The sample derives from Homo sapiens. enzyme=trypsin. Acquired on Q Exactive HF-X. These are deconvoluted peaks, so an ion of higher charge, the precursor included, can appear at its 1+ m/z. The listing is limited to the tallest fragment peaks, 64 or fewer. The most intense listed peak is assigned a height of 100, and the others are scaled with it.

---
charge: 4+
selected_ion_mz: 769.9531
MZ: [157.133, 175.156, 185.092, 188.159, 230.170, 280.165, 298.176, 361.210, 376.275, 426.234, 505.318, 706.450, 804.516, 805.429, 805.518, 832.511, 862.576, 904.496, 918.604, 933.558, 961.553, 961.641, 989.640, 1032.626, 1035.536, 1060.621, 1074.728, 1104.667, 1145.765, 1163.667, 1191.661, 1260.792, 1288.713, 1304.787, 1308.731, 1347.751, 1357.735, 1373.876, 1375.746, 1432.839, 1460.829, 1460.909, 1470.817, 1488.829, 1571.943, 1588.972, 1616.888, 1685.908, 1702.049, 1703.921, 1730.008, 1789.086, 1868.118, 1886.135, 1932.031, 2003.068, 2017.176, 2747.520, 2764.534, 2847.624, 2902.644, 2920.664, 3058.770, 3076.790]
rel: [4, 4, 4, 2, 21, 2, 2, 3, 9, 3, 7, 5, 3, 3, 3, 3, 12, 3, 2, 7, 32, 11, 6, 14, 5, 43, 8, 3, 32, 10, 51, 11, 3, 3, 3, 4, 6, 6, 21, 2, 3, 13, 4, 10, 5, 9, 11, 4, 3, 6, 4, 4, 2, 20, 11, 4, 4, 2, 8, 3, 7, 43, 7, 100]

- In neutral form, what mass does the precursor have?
  3075.783 Da. Working: subtract the proton mass 1.00728 from the m/z, then multiply by 4.

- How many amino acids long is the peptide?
  The peptide has 19 residues.

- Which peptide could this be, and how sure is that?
  [TMT6plex]-MNK[TMT6plex]EVMPSIQSLDALVK[TMT6plex]EK[TMT6plex]
Confidence: very high, 99%

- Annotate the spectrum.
  376.275 y1+, 505.318 y2+, 862.576 y3+, 961.641 y4+, 1074.728 y5+, 1145.765 y6+, 1260.792 y7+, 1373.876 y8+, 1460.909 y9+, 1588.972 y10+, 1702.049 y11+, 1789.086 y12+, 1886.135 y13+, 2017.176 y14+, 361.210 b1+, 832.511 b3+, 961.553 b4+, 1060.621 b5+, 1191.661 b6+, 1288.713 b7+, 1375.746 b8+, 1488.829 b9+, 1616.888 b10+, 1703.921 b11+, 1932.031 b13+, 2003.068 b14+, 1571.943 y10-NH3+, 1868.118 y13-H2O+, 1357.735 b8-H2O+, 1470.817 b9-H2O+, 1685.908 b11-H2O+, 804.516 a3+, 933.558 a4+, 1032.626 a5+, 1163.667 a6+, 1347.751 a8+, 1460.829 a9+, 3076.790 prec+, 185.092 int. PS, 280.165 int. PSI-H2O, 298.176 int. PSI, 426.234 int. PSIQ, 230.170 whole tag